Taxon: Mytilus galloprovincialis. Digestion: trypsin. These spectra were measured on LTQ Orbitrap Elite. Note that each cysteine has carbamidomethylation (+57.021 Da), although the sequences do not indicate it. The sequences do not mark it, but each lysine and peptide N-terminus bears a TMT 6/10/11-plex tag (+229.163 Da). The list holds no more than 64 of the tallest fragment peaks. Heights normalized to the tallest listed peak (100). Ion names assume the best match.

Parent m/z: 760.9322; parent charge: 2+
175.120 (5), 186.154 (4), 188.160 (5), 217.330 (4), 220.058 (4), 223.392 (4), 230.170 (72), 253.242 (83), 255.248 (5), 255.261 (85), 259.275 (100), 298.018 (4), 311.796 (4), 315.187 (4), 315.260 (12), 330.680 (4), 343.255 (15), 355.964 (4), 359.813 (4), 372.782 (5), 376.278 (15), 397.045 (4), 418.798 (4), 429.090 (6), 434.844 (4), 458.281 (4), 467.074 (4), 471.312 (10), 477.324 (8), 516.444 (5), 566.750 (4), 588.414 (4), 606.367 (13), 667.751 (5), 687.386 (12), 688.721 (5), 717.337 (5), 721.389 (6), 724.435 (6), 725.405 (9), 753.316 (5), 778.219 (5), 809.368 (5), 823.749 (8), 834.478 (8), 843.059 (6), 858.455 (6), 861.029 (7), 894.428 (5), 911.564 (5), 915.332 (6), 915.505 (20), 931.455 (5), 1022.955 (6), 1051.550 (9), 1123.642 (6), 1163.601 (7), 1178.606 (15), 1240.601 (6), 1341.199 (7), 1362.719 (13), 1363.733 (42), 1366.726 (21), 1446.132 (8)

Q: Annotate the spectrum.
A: 376.278 is y1; 477.324 is y2; 606.367 is y3; 721.389 is y4; 834.478 is y5; 1178.606 is y8; 343.255 is b1; 471.312 is b2; 687.386 is b4; 915.505 is b6; 315.260 is a1; 230.170 is tag ion

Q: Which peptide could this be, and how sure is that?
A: IQSELDETK
Chance of being right: 99%

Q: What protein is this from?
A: Synaptobrevin homolog YKT6 (MGAL_10B088148, A0A8B6HCS6), residues 143 to 151.